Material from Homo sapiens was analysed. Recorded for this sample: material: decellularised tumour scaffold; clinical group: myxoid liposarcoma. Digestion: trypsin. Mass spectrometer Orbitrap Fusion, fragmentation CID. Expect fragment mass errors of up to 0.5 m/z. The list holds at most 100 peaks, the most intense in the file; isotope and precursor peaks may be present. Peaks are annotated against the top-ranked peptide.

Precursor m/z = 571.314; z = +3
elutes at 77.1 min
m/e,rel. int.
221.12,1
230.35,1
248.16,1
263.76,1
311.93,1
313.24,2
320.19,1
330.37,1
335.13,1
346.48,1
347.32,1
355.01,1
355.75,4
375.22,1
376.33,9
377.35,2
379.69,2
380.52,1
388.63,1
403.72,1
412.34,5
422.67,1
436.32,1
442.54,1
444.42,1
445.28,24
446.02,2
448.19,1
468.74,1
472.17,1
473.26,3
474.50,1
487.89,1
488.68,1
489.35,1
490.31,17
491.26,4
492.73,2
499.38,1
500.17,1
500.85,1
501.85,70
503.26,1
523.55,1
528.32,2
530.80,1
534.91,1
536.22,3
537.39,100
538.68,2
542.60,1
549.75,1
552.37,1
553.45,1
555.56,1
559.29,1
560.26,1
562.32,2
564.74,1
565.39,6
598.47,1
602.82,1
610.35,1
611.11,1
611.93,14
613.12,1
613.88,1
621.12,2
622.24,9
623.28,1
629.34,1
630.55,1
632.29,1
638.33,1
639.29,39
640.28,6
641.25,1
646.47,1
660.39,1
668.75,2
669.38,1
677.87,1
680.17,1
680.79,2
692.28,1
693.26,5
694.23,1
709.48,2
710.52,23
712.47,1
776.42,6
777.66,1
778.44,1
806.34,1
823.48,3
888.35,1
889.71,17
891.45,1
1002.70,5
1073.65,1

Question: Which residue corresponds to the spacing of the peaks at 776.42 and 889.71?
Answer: Observed 113.29, residue mass 113.08, matched to leucine or isoleucine (L/I).

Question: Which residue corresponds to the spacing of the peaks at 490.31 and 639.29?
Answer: The two peaks differ by 148.98; this matches cysteine (C) with methylthio (MMTS) blocking, residue mass 149.00.

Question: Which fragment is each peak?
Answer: 537.39 (b8²⁺); 501.85 (b7²⁺); 639.29 (y3); 445.28 (b2 or b6²⁺); 710.52 (y4); 889.71 (b6); 490.31 (y2); 611.93 (b9²⁺); 622.24 (y3-NH3); 376.33 (y1); 640.28 (y3 isotope); 776.42 (b5); 565.39 (p-H2O³⁺); 412.34 (y5²⁺); 693.26 (y4-NH3); 1002.70 (b7); 355.75 (y4²⁺); 491.26 (y2 isotope); 473.26 (y2-NH3); 823.48 (y5); 528.32 (b8-H2O²⁺); 377.35 (y1 isotope); 623.28 (y3-NH3 isotope); 694.23 (y4-NH3 isotope)

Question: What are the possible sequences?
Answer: [+229.1629]-NTPSFLIAC[+45.9877]NK[+229.1629]
Chance of being right: 99%

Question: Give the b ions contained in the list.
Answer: b5, b6, b7, b8 and b9.

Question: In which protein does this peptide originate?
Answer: Signal recognition particle receptor subunit beta (SRPRB, Q9Y5M8), residues 171 to 181.

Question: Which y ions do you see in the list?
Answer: y1, y2, y3, y4 and y5.

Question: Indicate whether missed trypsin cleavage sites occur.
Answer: No, none.